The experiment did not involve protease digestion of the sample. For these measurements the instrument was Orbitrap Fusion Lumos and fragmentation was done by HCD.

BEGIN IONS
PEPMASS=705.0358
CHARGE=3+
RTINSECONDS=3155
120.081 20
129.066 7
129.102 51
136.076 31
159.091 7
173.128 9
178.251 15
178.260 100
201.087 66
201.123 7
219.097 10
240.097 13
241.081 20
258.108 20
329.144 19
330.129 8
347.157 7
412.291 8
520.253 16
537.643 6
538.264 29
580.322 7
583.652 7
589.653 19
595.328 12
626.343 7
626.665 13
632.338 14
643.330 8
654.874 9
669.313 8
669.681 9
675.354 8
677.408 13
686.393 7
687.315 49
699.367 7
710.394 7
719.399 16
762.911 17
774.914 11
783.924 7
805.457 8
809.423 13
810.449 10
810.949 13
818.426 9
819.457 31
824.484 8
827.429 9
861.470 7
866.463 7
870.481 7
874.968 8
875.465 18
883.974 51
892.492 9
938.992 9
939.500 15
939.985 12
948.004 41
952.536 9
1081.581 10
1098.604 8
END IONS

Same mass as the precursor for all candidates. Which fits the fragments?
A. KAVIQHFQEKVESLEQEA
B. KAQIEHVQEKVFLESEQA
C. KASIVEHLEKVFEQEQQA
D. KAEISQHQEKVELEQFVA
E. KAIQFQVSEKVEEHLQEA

Which one? A, KAVIQHFQEKVESLEQEA. b and y ion matches: 13 for A, 3 for B, 0 for C, 0 for D and 6 for E.

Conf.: 99%
What each peak is:
- y2-H2O, 201.09
- b15^2, 883.97
- b16^2, 948.00
- b14^2, 819.46
- internal QE, 258.11
- Imm-F, 120.08
- y3-H2O, 329.14
- b15-NH3^2, 875.47
- b13^2, 762.91
- b12^2, 719.40
- b16-H2O^2+i, 939.50
- b14-H2O^2+i, 810.95
- b6, 677.41
- internal QE-H2O, 240.10
- b14-H2O^2, 810.45
- y2, 219.10
- b9, 1081.58
- b8, 952.54
- internal SL-CO, 173.13
- b11^2, 654.87
- b16-H2O^2, 938.99
- b7, 824.48
- b4, 412.29
- y3-NH3, 330.13
- b15-H2O^2, 874.97
- b12-H2O^2, 710.39
- internal SL, 201.12
- y3, 347.16